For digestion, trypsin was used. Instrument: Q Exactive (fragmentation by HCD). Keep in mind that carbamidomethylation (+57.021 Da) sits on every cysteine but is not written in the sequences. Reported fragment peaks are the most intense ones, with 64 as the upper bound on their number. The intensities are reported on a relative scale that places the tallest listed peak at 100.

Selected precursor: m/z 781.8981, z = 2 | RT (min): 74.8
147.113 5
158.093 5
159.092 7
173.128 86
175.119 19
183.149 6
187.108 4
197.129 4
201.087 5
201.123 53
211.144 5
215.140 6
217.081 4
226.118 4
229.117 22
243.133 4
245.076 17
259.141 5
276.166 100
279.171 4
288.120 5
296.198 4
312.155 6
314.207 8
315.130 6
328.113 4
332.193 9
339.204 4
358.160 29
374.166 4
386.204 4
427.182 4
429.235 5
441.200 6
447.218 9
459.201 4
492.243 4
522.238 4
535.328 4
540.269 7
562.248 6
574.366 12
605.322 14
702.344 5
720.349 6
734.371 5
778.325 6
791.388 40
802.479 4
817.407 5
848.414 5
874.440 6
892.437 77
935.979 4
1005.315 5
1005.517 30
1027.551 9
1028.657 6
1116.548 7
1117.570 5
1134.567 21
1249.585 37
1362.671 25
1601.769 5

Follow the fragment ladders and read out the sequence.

Precursor at m/z 781.8981 and 2+, hence neutral mass 1561.782 Da.

y series, read from the C-terminus, starting from water plus a proton (19.018):
y1 175.119: +156.101 = R
y2 276.166: +101.047 = T
y4 492.243: +216.077 = a gap that fits D + T, or E + S (order open)
y5 605.322: +113.079 = L/I
y6 734.371: +129.049 = E
y7 791.388: +57.017 = G
y8 892.437: +101.049 = T
y9 1005.517: +113.080 = L/I
y10 1134.567: +129.050 = E
y11 1249.585: +115.018 = D
y12 1362.671: +113.086 = L/I
Step from the last y ion to MH+: 200.12 = a gap that fits L/I + S, or T + V (order open)

Take a proton (1.007) as the start and read the b series from the N-terminus:
b2 201.123: +200.116 = a gap that fits L/I + S, or T + V (order open)
b3 314.207: +113.084 = L/I
b4 429.235: +115.028 = D

Putting the steps together: {200.116}LDELTGEL{216.077}TR. This is not a full sequence. L stands for leucine or isoleucine, which have the same mass.

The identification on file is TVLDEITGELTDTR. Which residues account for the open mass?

- TV: calculated 200.116, observed 200.116
- TD: calculated 216.075, observed 216.077
Total: 1561.784 Da calculated, 1561.782 Da from the precursor.

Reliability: 99%
Matched peaks: y1-NH3 at 158.093, a2 at 173.128, y1 at 175.119, internal-IT-H2O at 197.129, b2 at 201.123, internal-IT at 215.140, internal-TD at 217.081, internal-LD at 229.117, internal-EI at 243.133, internal-DE at 245.076, y2-NH3 at 259.141, y2 at 276.166, internal-TGE at 288.120, b3-H2O at 296.198, b3 at 314.207, internal-LDE at 358.160, y3-NH3 at 374.166, b4 at 429.235, y4 at 492.243, b5-H2O at 540.269, y5 at 605.322, y6 at 734.371, y7 at 791.388, y8 at 892.437, y9 at 1005.517, y10-H2O at 1116.548, y10 at 1134.567, y11 at 1249.585, y12 at 1362.671